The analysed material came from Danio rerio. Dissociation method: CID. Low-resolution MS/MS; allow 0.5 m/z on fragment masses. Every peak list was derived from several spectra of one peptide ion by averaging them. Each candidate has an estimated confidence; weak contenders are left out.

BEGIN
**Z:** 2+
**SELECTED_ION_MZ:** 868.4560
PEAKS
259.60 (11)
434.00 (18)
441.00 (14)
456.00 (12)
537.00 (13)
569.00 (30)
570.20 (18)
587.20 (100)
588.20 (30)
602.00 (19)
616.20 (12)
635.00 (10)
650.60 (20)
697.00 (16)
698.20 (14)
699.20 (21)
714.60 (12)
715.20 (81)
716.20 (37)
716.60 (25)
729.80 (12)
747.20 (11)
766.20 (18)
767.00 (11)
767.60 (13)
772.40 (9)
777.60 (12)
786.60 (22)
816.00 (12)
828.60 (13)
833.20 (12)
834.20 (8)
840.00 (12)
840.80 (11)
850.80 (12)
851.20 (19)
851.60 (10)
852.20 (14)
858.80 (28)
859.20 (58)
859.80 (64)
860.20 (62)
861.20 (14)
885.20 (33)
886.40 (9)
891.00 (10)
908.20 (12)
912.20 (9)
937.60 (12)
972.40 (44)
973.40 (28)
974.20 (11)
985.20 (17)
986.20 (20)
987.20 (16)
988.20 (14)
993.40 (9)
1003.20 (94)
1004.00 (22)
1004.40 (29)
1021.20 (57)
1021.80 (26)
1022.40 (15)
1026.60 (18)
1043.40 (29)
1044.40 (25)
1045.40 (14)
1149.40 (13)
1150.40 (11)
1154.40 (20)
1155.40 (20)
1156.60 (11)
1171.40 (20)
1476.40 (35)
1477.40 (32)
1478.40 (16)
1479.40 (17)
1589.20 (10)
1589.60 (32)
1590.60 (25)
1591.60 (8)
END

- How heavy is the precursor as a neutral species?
  That works out to 1734.897 Da: (m/z − 1.00728) × 2.

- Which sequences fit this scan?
  GFTMQQASGIKPTELK
Reliability: firm

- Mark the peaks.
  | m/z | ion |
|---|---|
| 537.00 | a5 |
| 587.20 | y5 |
| 588.20 | y5+i |
| 715.20 | y6 |
| 716.20 | y6+i |
| 747.20 | b7-NH3 |
| 766.20 | y14(2+) |
| 833.20 | b8-H2O |
| 840.00 | y15(2+) |
| 851.20 | b8 |
| 859.20 | parent-H2O(2+) |
| 860.20 | parent-NH3(2+) |
| 885.20 | y8 |
| 908.20 | b9 |
| 972.40 | y9 |
| 973.40 | y9+i |
| 1003.20 | b10-H2O |
| 1021.20 | b10 |
| 1043.40 | y10 |
| 1044.40 | y10+i |
| 1149.40 | b11 |
| 1150.40 | b11+i |
| 1171.40 | y11 |
| 1476.40 | b14 |
| 1477.40 | b14+i |
| 1589.60 | b15 |
| 1590.60 | b15+i |

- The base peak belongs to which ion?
  You are looking at y5 at m/z 587.20, which corresponds to the last 5 residues (PTELK), charge 1+.

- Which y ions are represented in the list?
  y5, y6, y8, y9, y10, y11, y14 and y15.

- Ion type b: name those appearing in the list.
  b8, b9, b10, b11, b14 and b15.